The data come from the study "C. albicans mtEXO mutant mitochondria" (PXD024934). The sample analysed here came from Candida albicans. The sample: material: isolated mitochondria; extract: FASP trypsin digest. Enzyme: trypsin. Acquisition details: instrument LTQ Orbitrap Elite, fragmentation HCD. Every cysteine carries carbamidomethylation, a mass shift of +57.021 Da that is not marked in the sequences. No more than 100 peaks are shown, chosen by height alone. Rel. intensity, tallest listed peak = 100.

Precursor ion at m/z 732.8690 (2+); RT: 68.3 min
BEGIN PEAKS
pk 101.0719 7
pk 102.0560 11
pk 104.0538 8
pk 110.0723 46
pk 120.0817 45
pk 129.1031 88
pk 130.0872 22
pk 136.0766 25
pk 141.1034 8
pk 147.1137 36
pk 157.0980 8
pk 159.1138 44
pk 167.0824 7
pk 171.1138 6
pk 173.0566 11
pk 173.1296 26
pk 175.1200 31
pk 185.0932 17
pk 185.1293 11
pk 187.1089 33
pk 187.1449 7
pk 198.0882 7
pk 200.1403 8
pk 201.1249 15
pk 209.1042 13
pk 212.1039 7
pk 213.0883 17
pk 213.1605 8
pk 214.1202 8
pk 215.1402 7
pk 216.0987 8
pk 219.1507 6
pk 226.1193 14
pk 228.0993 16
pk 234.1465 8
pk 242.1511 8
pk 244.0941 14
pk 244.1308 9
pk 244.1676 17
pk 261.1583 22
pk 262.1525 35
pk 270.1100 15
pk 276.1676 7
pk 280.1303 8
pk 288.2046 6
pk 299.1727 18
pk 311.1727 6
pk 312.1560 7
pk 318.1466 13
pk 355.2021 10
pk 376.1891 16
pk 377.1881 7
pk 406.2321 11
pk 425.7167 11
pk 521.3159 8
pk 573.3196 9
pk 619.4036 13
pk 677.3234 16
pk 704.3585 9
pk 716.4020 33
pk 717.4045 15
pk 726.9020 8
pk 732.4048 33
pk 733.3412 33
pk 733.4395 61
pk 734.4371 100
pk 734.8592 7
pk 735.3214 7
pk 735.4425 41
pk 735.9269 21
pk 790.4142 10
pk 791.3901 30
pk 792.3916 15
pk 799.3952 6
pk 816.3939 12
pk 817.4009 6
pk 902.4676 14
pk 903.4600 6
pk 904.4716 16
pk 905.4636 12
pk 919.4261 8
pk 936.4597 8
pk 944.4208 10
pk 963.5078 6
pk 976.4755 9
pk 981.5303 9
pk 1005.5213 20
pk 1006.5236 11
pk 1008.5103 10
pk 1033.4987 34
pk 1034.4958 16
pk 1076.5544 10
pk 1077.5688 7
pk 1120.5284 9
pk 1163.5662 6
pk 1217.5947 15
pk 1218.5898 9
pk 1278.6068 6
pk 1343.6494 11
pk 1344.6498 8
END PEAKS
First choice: SVVNEHYDLFNK (confidence 0.90)
Modifications: none
Monoisotopic mass: 1463.7045 Da
Share of listed intensity explained: 27%
Backbone bonds with an ion: 6 of 11
Protein: Exocyst complex component Sec8 (SEC8, A0A1D8PPF9)
Location: 84-95
Organism: Candida albicans
Measured neutral mass: 1463.723 Da
Interpreted peaks:
129.10 → y1-18
110.07 → Imm-H
120.08 → Imm-F
159.11 → a2
147.11 → y1
187.11 → b2
136.08 → Imm-Y
261.16 → y2
130.09 → y1-17
376.19 → int DLF
102.06 → Imm-E
944.42 → b8
244.13 → y2-17
936.46 → y7
521.32 → y4
919.43 → y7-17
799.40 → y6
1278.61 → y10